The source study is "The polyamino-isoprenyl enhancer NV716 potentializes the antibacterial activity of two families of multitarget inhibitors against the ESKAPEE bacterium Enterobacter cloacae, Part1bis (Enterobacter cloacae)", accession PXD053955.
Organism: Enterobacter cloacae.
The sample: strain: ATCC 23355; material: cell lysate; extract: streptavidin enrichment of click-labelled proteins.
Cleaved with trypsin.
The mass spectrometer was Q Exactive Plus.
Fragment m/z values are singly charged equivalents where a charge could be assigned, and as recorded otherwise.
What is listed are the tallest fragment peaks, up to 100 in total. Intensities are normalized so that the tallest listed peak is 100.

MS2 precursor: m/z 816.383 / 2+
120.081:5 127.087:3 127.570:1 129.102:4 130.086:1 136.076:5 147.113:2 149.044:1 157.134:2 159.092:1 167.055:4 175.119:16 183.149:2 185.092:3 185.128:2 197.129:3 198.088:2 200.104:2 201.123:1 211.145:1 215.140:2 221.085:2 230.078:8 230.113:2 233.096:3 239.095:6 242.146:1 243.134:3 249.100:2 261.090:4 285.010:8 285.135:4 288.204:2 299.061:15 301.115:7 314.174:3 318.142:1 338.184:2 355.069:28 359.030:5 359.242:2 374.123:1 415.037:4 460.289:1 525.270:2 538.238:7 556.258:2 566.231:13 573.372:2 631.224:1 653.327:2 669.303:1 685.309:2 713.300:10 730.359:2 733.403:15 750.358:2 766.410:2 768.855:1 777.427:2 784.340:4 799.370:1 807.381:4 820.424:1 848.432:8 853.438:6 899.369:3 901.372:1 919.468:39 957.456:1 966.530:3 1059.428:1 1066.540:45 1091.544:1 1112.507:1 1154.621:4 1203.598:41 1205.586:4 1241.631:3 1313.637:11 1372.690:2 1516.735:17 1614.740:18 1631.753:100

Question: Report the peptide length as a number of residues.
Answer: A total of 15 residues.

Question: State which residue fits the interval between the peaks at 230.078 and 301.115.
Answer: Delta = 71.037; match: alanine (A) (residue mass 71.037).

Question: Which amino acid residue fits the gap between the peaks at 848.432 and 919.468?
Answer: Spacing 71.036 -> alanine (A), residue mass 71.037.

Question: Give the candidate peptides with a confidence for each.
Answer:
#1 DGGAQHFADC[+57.0215]ITAIR (0.99)

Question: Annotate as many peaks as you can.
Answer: {"parent": 1631.753, "y(9)": 1066.540, "y(10)": 1203.598, "y(8)": 919.468, "y(14)": 1516.735, "y(1)": 175.119, "y(6)": 733.403, "b(6)": 566.231, "y(11)-H2O": 1313.637, "b(7)": 713.300, "y(7)": 848.432, "b(3)": 230.078, "b(4)": 301.115, "a(6)": 538.238, "imm. F": 120.081, "b(8)": 784.340, "internal HF": 285.135, "parent-H2O^2": 807.381, "b(9)": 899.369, "internal IT-H2O": 197.129, "internal IT": 215.140, "y(14)-NH3^2": 750.358, "y(3)": 359.242, "a(7)": 685.309, "y(2)": 288.204, "y(13)^2": 730.359, "internal AQ": 200.104, "internal AI": 185.128, "y(5)": 573.372, "internal AI-CO": 157.134, "y(4)": 460.289}

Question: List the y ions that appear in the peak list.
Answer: y1, y2, y3, y4, y5, y6, y7, y8, y9, y10, y13 and y14.

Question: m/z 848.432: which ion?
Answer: At m/z 848.432: y(7), corresponding to the last 7 residues (DCITAIR), charge 1+.

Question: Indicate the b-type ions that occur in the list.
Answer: b3, b4, b6, b7, b8 and b9.

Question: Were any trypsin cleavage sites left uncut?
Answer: None.